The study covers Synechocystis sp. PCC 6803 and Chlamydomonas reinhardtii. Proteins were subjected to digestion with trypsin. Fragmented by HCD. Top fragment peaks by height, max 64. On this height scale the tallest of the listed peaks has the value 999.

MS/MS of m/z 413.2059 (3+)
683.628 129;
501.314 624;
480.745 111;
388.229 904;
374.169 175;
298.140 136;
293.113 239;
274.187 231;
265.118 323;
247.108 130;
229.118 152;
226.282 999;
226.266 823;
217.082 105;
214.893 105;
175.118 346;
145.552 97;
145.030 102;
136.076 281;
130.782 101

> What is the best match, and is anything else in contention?
* EYVESELNVR - 99%

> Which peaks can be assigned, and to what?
{"immonium Y": 136.076, "y1+": 175.118, "internal ES": 217.082, "internal VE": 229.118, "a2+": 265.118, "y2+": 274.187, "b2+": 293.113, "b3-H2O+": 374.169, "y3+": 388.229, "y4+": 501.314}

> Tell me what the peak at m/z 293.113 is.
The ion b2+ accounts for m/z 293.113: the first 2 residues (EY), charge 1+.